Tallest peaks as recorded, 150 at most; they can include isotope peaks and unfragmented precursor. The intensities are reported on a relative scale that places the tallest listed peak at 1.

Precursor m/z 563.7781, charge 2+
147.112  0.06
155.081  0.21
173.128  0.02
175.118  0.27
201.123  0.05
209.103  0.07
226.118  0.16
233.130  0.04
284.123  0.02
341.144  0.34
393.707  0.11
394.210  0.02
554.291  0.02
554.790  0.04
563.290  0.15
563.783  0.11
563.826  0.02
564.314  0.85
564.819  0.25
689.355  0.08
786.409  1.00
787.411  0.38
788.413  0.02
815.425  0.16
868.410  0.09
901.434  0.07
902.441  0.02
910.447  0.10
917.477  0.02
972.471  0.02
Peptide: GPADPGGTLADR
Certainty: high
Molecular formula: C46H75N15O18
Calculated monoisotopic mass: 1125.5415 Da
Error: +0.2 ppm
Measured neutral mass: 1125.542 Da
Order not shown by the fragments: G1-P2, G6-D11
Peaks accounted for:
ion	m/z
y1	175.12
y7	689.36
y8	786.41
y8++	393.71
y9	901.43
y10	972.47
b2	155.08
b3	226.12
b4	341.14
PAD internal	284.12
y8++ M+1	394.21
y8 M+1	787.41
y8 M+2	788.41
y9 M+1	902.44

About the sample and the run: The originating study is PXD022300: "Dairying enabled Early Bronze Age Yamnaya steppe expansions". The sample: organism: Homo sapiens; material: dental calculus (ancient). The protein sample was treated with trypsin for digestion. The peptides were measured on Q Exactive HF.